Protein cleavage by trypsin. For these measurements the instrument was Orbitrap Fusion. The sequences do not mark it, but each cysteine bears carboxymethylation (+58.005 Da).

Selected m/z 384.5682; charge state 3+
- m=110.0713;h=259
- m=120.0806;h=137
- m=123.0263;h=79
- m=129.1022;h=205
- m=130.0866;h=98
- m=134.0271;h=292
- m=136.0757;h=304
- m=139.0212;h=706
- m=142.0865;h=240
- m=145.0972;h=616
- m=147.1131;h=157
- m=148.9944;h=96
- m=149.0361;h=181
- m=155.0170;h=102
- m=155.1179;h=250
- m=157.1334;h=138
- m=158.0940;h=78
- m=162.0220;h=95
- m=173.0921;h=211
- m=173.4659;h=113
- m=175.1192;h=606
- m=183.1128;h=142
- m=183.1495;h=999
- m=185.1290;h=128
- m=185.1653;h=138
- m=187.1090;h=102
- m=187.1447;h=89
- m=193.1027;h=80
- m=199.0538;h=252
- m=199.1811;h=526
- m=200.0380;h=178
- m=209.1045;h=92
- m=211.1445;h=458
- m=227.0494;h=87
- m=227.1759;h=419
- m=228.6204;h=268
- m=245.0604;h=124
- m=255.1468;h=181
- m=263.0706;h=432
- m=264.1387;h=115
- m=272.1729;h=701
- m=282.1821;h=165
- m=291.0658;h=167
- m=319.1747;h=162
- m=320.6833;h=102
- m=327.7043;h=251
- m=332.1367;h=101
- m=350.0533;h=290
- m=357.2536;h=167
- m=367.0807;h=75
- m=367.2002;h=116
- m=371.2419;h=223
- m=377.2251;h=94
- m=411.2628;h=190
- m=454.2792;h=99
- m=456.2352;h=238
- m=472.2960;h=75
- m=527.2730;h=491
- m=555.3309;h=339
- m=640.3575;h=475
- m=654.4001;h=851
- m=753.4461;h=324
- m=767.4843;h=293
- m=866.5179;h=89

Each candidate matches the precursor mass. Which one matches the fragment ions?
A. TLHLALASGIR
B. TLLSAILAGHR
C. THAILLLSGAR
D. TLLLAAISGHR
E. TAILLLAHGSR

Candidate E. The number of matched b and y ions is 1 for A, 1 for B, 1 for C, 5 for D and 12 for E.

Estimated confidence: 0.99
Identified fragments:
| m/z | ion |
|---|---|
| 110.0713 | immonium H |
| 145.0972 | a2 |
| 158.0940 | y1-17 |
| 173.0921 | b2 |
| 175.1192 | y1 |
| 228.6204 | y4^2 |
| 264.1387 | y5^2 |
| 319.1747 | y3 |
| 320.6833 | y6^2 |
| 377.2251 | y7^2 |
| 456.2352 | y4 |
| 527.2730 | y5 |
| 640.3575 | y6 |
| 753.4461 | y7 |
| 866.5179 | y8 |